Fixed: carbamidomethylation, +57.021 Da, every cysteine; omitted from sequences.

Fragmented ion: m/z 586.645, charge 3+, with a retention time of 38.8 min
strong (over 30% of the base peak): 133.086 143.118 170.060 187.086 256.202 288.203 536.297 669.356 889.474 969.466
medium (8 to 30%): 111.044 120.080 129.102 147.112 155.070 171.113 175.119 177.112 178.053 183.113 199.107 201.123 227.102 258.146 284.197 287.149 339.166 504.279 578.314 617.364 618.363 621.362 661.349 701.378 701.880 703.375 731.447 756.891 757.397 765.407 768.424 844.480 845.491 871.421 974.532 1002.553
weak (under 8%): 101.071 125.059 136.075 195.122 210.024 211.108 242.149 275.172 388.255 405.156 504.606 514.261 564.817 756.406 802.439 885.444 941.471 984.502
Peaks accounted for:
mz,ion
147.112,y1 +K
275.172,y2 +Q
388.255,y3 +I
564.817,y9(2+)
621.362,y10(2+) +L
701.378,y11(2+) +C
765.407,y12(2+) +Q
129.102,y1-H2O
258.146,y2-NH3
756.406,y12-H2O(2+)
756.891,y12-NH3(2+)
211.108,b2-H2O
339.166,b3-H2O
201.123,a2
101.071,imm(Q)
701.880,y11(2+) 13C
757.397,y12-NH3(2+) 13C
Assignment: EVQCLRDELQVIQK
Posterior probability: 90%
Lower-ranked matches: none close
Bonds covered: 7 of 13; Protein: TRIO and F-actin-binding protein (Triobp, Q99KW3); Position in protein: 1949-1962; Measured neutral mass: 1756.913 Da; Order not fixed by the main ion series: E1-V2, R6-V11

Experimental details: Biological source: Mus musculus. The proteins were cleaved with trypsin. Which instrument and fragmentation? Orbitrap Eclipse and HCD.